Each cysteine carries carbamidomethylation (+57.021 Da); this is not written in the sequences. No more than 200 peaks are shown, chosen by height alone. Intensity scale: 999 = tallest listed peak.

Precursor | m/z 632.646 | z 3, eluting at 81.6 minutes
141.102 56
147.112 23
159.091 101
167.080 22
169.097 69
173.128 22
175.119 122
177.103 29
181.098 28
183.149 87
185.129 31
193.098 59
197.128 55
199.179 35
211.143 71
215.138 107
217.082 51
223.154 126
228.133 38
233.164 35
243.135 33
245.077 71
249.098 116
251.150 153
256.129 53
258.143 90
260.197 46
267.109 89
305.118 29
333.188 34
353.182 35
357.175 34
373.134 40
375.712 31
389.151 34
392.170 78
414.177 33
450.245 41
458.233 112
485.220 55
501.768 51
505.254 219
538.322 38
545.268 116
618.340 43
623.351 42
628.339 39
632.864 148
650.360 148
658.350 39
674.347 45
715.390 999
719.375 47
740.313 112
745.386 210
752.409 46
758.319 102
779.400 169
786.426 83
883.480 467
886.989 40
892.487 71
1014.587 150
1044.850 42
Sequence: EHFASWPGTPAPILGCR
Confidence in the match: very strong
Chemical formula: C86H126N24O23S | Calculated monoisotopic mass: 1894.9148 Da | Backbone bonds with an ion: 10 of 16 | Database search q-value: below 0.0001 | Protein's organism: Homo sapiens | Neutral mass: 1894.916 Da
Assignments: 175.119 y1, 392.170 y3, 505.254 y4, 618.340 y5, 715.390 y6, 786.426 y7, 883.480 y8, 267.109 b2, 414.177 b3, 758.319 b6, 249.098 b2-H2O, 740.313 b6-H2O, 141.102 int(PA-CO), 169.097 int(PA), 183.149 int(PI-CO), 211.143 int(PI), 256.129 int(PGT), 353.182 int(PGTP), 159.091 imm(W)

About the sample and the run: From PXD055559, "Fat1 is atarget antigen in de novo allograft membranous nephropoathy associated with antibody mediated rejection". The sample comes from Homo sapiens. Sample conditions: material: kidney allograft glomeruli (laser-microdissected, FFPE). Protein digestion was performed with trypsin. For these measurements the instrument was Q Exactive.